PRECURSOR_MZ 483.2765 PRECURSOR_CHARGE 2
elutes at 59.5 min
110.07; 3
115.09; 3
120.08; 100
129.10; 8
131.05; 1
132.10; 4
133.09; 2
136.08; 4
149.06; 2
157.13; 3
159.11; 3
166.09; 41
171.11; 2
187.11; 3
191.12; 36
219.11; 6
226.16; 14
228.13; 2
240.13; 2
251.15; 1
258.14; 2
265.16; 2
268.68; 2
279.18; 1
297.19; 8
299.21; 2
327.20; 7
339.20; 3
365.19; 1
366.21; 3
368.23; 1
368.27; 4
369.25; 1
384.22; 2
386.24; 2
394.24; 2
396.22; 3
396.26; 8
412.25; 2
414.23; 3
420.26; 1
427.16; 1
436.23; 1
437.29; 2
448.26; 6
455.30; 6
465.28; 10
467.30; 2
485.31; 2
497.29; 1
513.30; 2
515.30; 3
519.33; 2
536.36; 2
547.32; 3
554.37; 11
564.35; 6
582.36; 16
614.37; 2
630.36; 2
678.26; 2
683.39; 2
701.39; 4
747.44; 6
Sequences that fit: {"AFPKAVSVF": "99%"}
Elemental formula: C48H72N10O11
Monoisotopic mass: 964.5382 Da
Mass error: +0.3 ppm
Share of listed intensity explained: 68%
Bonds covered: 5 of 8
Organism: Homo sapiens
Observed mass: 964.538 Da
Residues whose order the peaks leave open: A1-F2, P3-A5
Fragment annotation:
110.07; 3 "n/a"
115.09; 3 "n/a"
120.08; 100 "imm. F"
129.10; 8 "n/a"
131.05; 1 "n/a"
132.10; 4 "n/a"
133.09; 2 "n/a"
136.08; 4 "n/a"
149.06; 2 "n/a"
157.13; 3 "n/a"
159.11; 3 "int VS-CO"
166.09; 41 "y1"
171.11; 2 "int AV"
187.11; 3 "int VS"
191.12; 36 "a2"
219.11; 6 "b2"
226.16; 14 "int PK"
228.13; 2 "n/a"
240.13; 2 "int AVS-H2O"
251.15; 1 "n/a"
258.14; 2 "int AVS"
265.16; 2 "y2"
268.68; 2 "n/a"
279.18; 1 "n/a"
297.19; 8 "int PKA"
299.21; 2 "int KAV"
327.20; 7 "n/a"
339.20; 3 "n/a"
365.19; 1 "n/a"
366.21; 3 "n/a"
368.23; 1 "n/a"
368.27; 4 "n/a"
369.25; 1 "n/a"
384.22; 2 "n/a"
386.24; 2 "int KAVS"
394.24; 2 "n/a"
396.22; 3 "n/a"
396.26; 8 "int PKAV"
412.25; 2 "n/a"
414.23; 3 "n/a"
420.26; 1 "n/a"
427.16; 1 "n/a"
436.23; 1 "n/a"
437.29; 2 "n/a"
448.26; 6 "n/a"
455.30; 6 "n/a"
465.28; 10 "n/a"
467.30; 2 "n/a"
485.31; 2 "n/a"
497.29; 1 "b5-H2O"
513.30; 2 "n/a"
515.30; 3 "b5"
519.33; 2 "n/a"
536.36; 2 "n/a"
547.32; 3 "n/a"
554.37; 11 "n/a"
564.35; 6 "n/a"
582.36; 16 "int PKAVSV"
614.37; 2 "b6"
630.36; 2 "n/a"
678.26; 2 "n/a"
683.39; 2 "b7-H2O"
701.39; 4 "b7"
747.44; 6 "y7"

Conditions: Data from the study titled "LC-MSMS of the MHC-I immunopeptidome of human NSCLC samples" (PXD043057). Sample organism: Homo sapiens. Sample details: material: lung tumor tissue; clinical group: non-small cell lung carcinoma; extract: MHC class I immunoprecipitation (W6/32), eluted peptides. Enzyme field: none; sample not digested. Analysis was carried out on orbitrap.